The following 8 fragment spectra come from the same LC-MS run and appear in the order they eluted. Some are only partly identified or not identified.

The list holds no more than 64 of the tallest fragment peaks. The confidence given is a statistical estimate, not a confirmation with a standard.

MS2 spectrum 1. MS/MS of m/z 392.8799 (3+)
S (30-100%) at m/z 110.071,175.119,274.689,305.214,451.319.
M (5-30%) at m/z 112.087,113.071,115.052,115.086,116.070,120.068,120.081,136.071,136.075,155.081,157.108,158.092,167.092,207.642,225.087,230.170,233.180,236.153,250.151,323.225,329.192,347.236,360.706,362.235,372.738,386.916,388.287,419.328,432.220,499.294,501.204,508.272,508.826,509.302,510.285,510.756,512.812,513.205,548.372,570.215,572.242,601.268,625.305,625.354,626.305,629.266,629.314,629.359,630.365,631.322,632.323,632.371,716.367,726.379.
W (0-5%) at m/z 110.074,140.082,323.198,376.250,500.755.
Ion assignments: no ion series assigned
Assignment: unknown

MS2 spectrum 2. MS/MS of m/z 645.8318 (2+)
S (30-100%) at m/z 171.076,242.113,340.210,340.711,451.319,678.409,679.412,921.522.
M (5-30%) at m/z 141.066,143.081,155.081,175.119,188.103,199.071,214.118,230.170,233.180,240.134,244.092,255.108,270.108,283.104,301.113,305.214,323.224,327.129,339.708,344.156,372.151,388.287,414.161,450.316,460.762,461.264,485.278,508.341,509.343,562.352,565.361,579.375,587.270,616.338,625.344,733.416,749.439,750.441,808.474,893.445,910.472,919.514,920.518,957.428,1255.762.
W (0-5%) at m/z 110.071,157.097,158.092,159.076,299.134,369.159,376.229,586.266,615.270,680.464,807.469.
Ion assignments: no ion series assigned
Assignment: no reliable match

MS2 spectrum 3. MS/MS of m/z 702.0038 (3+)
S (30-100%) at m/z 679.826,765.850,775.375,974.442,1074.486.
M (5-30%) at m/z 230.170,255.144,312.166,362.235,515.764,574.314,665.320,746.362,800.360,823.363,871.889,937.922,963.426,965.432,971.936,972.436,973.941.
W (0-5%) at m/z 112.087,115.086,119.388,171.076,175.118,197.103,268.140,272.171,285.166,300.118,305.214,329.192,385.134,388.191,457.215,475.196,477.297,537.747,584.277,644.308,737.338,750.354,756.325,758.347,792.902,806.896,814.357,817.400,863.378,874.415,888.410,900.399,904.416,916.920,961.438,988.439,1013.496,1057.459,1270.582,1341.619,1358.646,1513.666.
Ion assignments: no ion series assigned
Assignment: not identified

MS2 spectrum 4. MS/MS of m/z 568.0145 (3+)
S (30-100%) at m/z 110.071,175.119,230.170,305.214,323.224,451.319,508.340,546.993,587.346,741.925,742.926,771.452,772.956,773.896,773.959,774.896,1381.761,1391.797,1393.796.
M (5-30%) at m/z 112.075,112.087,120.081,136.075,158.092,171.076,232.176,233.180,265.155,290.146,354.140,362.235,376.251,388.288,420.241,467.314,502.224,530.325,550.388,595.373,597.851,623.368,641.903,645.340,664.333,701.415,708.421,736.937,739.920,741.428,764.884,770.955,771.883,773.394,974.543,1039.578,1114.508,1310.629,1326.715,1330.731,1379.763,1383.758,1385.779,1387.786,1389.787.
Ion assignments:
305.214  tag ion
420.241  b1
451.319  y1
508.340  y2
597.851  b5++
623.368  y3
641.903  y6++
Assignment: (tmtpro)-DLNK(tmtpro)DGK(tmtpro)
Match probability: 60%
Could also be: anything else (prob. 40%)

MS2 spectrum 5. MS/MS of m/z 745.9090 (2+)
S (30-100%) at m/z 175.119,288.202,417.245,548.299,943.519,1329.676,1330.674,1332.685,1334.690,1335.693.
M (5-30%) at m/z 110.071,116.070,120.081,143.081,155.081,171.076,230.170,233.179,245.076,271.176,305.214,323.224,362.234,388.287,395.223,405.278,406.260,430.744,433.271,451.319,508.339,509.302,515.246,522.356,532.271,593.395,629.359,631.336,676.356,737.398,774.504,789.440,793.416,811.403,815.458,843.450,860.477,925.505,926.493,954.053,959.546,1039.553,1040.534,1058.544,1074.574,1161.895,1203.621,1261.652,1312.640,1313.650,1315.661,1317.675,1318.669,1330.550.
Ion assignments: no ion series assigned
Assignment: unknown

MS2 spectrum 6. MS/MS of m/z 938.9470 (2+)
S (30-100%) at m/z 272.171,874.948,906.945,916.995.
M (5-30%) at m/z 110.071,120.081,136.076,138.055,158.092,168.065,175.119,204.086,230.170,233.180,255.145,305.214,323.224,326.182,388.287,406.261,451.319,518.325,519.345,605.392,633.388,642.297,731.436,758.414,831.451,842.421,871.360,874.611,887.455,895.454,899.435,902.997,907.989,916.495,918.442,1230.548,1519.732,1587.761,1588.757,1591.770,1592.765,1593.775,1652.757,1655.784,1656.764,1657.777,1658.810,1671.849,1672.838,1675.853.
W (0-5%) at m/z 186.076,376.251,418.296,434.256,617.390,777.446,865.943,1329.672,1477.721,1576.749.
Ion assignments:
120.081  imm(F)
158.092  y1-NH3
175.119  y1
255.145  y2-NH3
272.171  y2
305.214  tag ion
406.261  b1
519.345  b2
605.392  a3
633.388  b3
831.451  b5-CH4SO
895.454  b5
906.945  precursor-CH4SO++
918.442  y7-CH4SO
Assignment: (tmtpro)-TLNM(ox)DM(ox)FTWEPR
Match probability: 75%
Could also be: anything else (prob. 25%)

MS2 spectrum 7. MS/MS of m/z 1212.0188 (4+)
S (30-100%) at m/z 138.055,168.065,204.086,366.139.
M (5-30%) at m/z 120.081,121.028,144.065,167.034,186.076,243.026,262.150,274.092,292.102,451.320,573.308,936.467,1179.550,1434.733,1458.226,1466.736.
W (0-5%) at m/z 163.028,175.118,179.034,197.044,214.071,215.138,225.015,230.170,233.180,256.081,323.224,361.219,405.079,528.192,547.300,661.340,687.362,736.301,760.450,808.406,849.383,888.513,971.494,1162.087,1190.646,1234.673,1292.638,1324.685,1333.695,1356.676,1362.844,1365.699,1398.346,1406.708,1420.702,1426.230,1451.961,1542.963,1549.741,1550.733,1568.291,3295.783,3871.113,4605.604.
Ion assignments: no ion series assigned
Assignment: no peptide assigned

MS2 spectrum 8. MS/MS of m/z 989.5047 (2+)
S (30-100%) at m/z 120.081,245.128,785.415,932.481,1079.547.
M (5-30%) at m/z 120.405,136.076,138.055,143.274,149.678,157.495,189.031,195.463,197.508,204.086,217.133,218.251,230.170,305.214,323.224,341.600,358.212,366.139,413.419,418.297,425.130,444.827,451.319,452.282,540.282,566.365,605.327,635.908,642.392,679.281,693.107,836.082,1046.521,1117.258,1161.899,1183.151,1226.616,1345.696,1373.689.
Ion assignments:
120.081  imm(F)
217.133  FP-CO internal
245.128  FP internal
305.214  tag ion
358.212  PFL internal
452.282  b1
605.327  y6
642.392  a3
785.415  b4
932.481  b5
1079.547  b6
1226.616  b7
1345.696  a8
1373.689  b8
Assignment: (tmtpro)-FAFDFFFFPFLSAA
Match probability: 75%
Could also be: anything else (prob. 25%)

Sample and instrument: Sample: Homo sapiens. The digesting enzyme was trypsin. Spectra were acquired by HCD fragmentation; the instrument was Orbitrap Exploris 480.